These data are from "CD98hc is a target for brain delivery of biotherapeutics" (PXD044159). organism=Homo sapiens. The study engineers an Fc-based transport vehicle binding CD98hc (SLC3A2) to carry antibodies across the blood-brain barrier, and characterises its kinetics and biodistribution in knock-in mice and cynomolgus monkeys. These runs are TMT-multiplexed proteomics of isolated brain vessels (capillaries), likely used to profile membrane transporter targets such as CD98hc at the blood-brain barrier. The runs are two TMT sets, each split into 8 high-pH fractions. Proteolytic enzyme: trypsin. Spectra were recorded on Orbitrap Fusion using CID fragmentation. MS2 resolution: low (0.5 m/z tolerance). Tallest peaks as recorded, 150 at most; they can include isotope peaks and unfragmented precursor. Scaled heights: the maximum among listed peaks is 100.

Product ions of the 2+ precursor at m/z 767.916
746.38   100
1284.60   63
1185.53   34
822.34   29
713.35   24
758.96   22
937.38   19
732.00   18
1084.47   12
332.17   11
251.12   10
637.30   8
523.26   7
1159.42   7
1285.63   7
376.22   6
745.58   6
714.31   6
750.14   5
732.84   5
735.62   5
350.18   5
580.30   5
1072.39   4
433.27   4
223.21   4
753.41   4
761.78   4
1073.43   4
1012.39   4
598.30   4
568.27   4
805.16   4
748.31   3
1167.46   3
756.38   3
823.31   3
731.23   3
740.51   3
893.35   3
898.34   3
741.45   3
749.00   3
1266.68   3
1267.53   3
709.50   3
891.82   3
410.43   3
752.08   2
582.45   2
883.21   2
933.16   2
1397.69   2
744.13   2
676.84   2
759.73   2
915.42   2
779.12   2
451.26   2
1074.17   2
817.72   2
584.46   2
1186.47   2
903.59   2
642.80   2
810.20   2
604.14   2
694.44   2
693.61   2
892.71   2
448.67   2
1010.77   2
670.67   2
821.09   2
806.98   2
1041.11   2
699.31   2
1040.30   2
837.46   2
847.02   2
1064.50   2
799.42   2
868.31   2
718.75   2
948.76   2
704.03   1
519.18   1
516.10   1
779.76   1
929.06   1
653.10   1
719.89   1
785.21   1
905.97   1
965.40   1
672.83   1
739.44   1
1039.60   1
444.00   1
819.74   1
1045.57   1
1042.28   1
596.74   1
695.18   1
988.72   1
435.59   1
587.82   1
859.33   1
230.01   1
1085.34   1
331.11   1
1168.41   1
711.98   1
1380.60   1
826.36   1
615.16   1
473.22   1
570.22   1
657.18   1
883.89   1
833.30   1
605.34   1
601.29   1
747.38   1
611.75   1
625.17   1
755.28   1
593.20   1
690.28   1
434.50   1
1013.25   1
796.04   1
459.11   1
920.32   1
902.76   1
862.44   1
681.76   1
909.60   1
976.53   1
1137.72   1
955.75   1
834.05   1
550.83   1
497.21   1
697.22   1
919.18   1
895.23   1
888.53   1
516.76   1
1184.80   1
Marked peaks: 376.22 y1 | 523.26 y2 | 637.30 y3 | 822.34 y5 | 937.38 y6 | 1084.47 y7 | 1185.53 y8 | 1284.60 y9 | 1397.69 y10 | 251.12 b2 | 350.18 b3 | 598.30 b5 | 713.35 b6 | 898.34 b8 | 1012.39 b9 | 1159.42 b10 | 748.31 y4-NH3 | 1167.46 y8-H2O | 1266.68 y9-H2O | 332.17 b3-H2O | 433.27 b4-H2O | 223.21 a2 | 758.96 precursor-H2O^2 | 714.31 b6 isotope | 823.31 y5 isotope | 1013.25 b9 isotope | 1085.34 y7 isotope | 1168.41 y8-H2O isotope | 1186.47 y8 isotope | 1285.63 y9 isotope
Best match: HIVTFDGQNFK[TMT6plex]
Match confidence: high
Monoisotopic mass: 1533.8143 Da
Bonds covered: 9 of 10
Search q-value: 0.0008